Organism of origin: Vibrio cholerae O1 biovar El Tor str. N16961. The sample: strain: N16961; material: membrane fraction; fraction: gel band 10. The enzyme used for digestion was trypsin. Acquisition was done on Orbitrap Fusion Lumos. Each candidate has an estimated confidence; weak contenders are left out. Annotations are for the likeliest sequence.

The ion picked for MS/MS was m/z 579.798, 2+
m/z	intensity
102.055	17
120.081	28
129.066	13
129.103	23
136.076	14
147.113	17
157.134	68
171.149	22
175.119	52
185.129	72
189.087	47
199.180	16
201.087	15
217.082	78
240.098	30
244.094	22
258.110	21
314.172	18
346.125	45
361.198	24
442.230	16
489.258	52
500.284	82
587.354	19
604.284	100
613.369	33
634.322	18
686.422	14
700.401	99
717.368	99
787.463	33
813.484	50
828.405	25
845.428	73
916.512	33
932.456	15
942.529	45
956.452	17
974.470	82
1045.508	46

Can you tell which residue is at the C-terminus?
Arginine [R].

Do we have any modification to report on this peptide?
No, there is none to report.

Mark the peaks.
102.055 = imm. E | 157.134 = a(2) | 175.119 = y(1) | 185.129 = b(2) | 201.087 = internal-AE | 240.098 = internal-EQ-H2O | 244.094 = internal-DQ | 258.110 = internal-EQ | 314.172 = b(3) | 361.198 = y(2) | 442.230 = b(4) | 489.258 = y(3) | 604.284 = y(4) | 717.368 = y(5) | 828.405 = y(6)-NH3 | 845.428 = y(6) | 956.452 = y(7)-H2O | 974.470 = y(7) | 1045.508 = y(8)

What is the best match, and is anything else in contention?
LAEQIDQWR
Reliability: secure
Other possibilities: none in contention

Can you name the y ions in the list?
y1, y2, y3, y4, y5, y6, y7 and y8.

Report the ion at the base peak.
m/z 604.284 = y(4); the last 4 residues (DQWR), charge 1+.

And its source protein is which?
DNA replication and repair protein RecF (recF, Q9KVX4), residues 189 to 197.

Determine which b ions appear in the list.
b2, b3 and b4.